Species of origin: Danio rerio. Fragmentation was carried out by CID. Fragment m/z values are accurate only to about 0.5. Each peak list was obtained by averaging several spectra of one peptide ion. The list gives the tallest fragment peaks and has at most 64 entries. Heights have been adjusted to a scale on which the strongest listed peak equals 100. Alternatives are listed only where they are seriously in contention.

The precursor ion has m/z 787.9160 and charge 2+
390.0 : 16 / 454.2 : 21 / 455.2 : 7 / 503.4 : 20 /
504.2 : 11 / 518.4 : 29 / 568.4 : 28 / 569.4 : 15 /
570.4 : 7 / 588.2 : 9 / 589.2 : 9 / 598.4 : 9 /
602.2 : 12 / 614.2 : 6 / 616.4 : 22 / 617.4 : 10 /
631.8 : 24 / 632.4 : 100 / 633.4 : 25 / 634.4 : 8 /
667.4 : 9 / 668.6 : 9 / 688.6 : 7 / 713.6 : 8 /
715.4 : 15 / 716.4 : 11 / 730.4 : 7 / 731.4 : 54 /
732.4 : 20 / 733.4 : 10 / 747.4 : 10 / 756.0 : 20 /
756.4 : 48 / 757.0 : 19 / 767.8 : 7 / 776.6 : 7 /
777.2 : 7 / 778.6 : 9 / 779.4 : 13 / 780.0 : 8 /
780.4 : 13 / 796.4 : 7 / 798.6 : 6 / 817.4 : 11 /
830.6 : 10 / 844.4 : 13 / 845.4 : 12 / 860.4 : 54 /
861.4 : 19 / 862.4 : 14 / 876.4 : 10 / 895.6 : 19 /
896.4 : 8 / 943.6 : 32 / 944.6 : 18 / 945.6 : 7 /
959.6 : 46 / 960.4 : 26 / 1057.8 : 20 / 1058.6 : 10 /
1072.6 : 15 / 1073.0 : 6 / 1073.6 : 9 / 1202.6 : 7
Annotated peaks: 518.4 y4, 632.4 y5 +N, 731.4 y6 +V, 860.4 y7 +E, 959.6 y8 +V, 1072.6 y9 +I, 503.4 b4, 616.4 b5 +I, 715.4 b6 +V, 844.4 b7 +E, 943.6 b8 +V, 1057.8 b9 +N, 598.4 b5-H2O, 617.4 b5 iso1, 633.4 y5 iso1, 732.4 y6 iso1, 861.4 y7 iso1, 944.6 b8 iso1, 960.4 y8 iso1
Peptide call: LPYEIVEVNPVM(ox)R (99%)
Mods: oxidation on M12
Elemental formula: C71H115N17O21S
Matched intensity: 51%
Backbone bonds with an ion: 6 of 12
Protein match: Prostaglandin E synthase 2 (ptges2, Q7ZUC7)
Taxon: Danio rerio
Order taken from the database: L1-E4, P10-R13